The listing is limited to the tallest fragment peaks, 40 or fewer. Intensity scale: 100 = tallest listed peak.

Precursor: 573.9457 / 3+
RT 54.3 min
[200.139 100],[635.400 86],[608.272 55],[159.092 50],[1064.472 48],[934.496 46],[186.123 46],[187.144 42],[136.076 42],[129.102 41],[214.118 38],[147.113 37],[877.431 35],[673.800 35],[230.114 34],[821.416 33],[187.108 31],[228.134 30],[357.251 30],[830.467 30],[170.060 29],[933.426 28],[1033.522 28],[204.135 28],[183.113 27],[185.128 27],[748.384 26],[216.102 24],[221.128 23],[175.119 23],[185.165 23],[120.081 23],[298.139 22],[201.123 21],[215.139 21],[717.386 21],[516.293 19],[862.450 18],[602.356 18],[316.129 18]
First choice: NLDVTIMDIEHYEK (90%)
Molecular formula: C75H118N18O26S
Intensity explained: 24%
Bonds covered: 4 of 13
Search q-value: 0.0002
From protein: ribonuclease III (PSYICH_LOCUS11024, A0A9P0D668)
Location: 1068-1081
Matched peaks:
[200.139 100] [a2],[635.400 86] [n/a],[608.272 55] [n/a],[159.092 50] [n/a],[1064.472 48] [y8],[934.496 46] [n/a],[186.123 46] [n/a],[187.144 42] [n/a],[136.076 42] [imm Y],[129.102 41] [y1-H2O],[214.118 38] [n/a],[147.113 37] [y1],[877.431 35] [n/a],[673.800 35] [n/a],[230.114 34] [n/a],[821.416 33] [n/a],[187.108 31] [n/a],[228.134 30] [b2],[357.251 30] [n/a],[830.467 30] [n/a],[170.060 29] [n/a],[933.426 28] [y7],[1033.522 28] [n/a],[204.135 28] [n/a],[183.113 27] [n/a],[185.128 27] [n/a],[748.384 26] [n/a],[216.102 24] [n/a],[221.128 23] [n/a],[175.119 23] [n/a],[185.165 23] [n/a],[120.081 23] [n/a],[298.139 22] [n/a],[201.123 21] [n/a],[215.139 21] [n/a],[717.386 21] [n/a],[516.293 19] [n/a],[862.450 18] [n/a],[602.356 18] [n/a],[316.129 18] [n/a]

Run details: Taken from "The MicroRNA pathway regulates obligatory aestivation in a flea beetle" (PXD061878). This sample is of Psylliodes chrysocephalus origin. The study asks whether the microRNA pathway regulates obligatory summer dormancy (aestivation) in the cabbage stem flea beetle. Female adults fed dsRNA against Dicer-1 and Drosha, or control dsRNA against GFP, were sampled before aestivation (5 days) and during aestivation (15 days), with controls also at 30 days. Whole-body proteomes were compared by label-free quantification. Conditions of this sample: material: whole body, adult females (pool of 4). Enzyme: trypsin. For these measurements the instrument was Q Exactive and fragmentation was done by HCD.